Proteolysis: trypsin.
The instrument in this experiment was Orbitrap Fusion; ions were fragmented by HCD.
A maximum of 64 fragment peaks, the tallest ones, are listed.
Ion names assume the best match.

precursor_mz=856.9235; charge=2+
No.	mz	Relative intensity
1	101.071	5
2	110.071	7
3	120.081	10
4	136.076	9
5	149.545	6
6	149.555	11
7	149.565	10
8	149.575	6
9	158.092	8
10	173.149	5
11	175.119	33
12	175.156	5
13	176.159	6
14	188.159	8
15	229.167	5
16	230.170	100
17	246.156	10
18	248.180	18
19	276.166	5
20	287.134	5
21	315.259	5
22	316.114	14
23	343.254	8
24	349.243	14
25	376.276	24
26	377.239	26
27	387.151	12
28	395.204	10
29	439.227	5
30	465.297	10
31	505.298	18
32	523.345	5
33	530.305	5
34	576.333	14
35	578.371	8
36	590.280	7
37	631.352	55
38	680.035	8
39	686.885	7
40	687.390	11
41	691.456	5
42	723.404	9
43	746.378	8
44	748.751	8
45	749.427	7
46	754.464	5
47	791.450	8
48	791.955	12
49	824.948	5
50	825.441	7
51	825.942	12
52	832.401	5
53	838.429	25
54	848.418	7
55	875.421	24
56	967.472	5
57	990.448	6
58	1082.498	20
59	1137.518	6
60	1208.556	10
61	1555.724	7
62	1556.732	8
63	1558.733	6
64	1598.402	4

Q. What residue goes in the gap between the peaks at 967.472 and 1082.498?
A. Observed difference: 115.026. Matching residue: aspartate (D). Residue mass: 115.027.

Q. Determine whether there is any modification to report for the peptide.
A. Yes, it bears a TMT 6/10/11-plex tag on the N-terminus.

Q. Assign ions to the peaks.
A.
mz,ion
230.17,whole tag
631.35,y6
175.12,y1
377.24,b1
838.43,b5
875.42,y8
1082.50,b7
505.30,b2
576.33,b3
349.24,a1
120.08,immonium F
246.16,y2
1208.56,y11
723.40,b4
158.09,y1-NH3
746.38,y7
848.42,precursor-NH3++
990.45,y9
1137.52,y10
530.31,y5
101.07,immonium Q
287.13,TGQ internal
967.47,b6

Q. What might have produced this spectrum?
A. (+229.16)-FQAFDEDTGQVAR
Match confidence: 99%

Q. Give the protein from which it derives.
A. Cadherin domain-containing protein (A0A8D0QMC6), residues 419 to 431; it is shared, with other genes numbering 26.

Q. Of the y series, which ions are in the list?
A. y1, y2, y5, y6, y7, y8, y9, y10 and y11.

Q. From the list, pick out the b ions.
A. b1, b2, b3, b4, b5, b6 and b7.

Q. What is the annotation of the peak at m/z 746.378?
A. m/z 746.378 corresponds to y7, i.e. the last 7 residues (DTGQVAR), charge 1+.